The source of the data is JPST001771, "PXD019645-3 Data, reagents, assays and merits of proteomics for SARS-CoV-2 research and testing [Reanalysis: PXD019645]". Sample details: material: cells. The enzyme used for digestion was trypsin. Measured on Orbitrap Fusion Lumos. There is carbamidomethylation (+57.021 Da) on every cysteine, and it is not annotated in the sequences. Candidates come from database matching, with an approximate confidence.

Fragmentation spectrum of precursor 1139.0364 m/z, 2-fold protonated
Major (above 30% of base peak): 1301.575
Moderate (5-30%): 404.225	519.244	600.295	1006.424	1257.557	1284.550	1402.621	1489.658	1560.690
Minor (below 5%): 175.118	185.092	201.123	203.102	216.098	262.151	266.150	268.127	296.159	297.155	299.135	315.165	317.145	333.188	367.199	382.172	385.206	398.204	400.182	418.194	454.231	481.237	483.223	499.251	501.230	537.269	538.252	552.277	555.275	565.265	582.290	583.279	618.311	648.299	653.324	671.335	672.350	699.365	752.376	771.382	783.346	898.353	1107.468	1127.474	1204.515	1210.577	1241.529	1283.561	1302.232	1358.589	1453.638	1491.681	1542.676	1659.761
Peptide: VTTTNTVASTPPTPTCEDAASR (almost certain, 99%)
PTMs: only the fixed ones
Calculated monoisotopic mass: 2276.0591 Da
Mass error: -0.4 ppm
Bond coverage: 15 of 21
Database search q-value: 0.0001
Order not shown by the fragments: V1-T2, T3-T6, P14-C16
Ions assigned: y1 175.12; internal TT-H2O 185.09; b2 201.12; internal TT 203.10; internal TN 216.10; y2 262.15; internal TPP 296.16; internal NTV-H2O 297.16; internal TTN-H2O 299.14; internal NTV 315.17; internal TTN 317.15; y3 333.19; b4-H2O 385.21; y4 404.23; internal TTTN 418.19; b5-H2O 499.25; y5 519.24; b6-H2O 600.30; b6 618.31; y6 648.30; b7-H2O 699.37; b8-NH3 771.38; y9 1006.42; y10 1107.47; y11 1204.52; y12-H2O 1283.56; y12-NH3 1284.55; y12 1301.58; y13 1402.62; y14 1489.66; y15-H2O 1542.68; y15 1560.69; y16 1659.76